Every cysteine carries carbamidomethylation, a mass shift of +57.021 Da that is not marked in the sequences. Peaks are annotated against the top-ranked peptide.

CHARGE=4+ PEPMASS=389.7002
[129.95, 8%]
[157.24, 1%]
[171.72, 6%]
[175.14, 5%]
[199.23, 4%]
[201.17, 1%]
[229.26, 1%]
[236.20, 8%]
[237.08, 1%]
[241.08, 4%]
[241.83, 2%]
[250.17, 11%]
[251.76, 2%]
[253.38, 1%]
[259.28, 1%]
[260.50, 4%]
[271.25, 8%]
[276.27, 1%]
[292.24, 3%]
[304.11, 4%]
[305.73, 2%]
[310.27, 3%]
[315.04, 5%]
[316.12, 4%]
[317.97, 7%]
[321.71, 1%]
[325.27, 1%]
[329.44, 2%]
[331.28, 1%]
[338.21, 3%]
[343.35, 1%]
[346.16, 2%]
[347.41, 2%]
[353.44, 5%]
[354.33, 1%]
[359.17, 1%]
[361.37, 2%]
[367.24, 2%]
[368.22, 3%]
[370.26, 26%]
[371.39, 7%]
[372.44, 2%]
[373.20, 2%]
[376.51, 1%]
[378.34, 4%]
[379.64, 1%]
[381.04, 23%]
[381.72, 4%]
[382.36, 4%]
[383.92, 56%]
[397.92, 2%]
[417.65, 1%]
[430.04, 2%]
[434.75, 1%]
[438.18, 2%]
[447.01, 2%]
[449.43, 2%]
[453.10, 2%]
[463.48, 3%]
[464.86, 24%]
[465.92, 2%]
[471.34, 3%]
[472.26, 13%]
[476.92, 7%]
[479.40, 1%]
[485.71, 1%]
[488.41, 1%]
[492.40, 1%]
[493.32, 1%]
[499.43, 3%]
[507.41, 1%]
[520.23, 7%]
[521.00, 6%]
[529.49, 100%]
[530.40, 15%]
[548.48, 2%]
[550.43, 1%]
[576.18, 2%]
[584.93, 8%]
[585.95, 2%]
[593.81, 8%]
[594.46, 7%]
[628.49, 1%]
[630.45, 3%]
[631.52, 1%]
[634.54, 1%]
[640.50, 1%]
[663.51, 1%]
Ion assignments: y7++ at 464.86, y8++ +E at 529.49, y9++ +E at 593.81, b2+ +RN at 271.25, b3+ +V at 370.26, b4++ +E at 250.17, y9-H2O++ at 584.93, b3+ isotope at 371.39
Proposed peptide: RNVEEYMPHRPK
ID confidence: fairly high, 95%
Modifications: none
Formula: C67H106N22O19S
Precursor error: -0.5 ppm
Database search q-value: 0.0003
Species: Trypanosoma brucei
Residues whose order the peaks leave open: R1-N2, Y6-K12

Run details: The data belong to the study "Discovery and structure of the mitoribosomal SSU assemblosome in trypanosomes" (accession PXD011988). In terms of species, the sample is from Trypanosoma brucei brucei TREU927. Experimental condition: strain: TREU927; material: affinity-purified mitoribosomal small subunit assembly intermediate. Cleaved with trypsin. Measurements were performed with LTQ Orbitrap Elite as the instrument. Expect fragment mass errors of up to 0.5 m/z.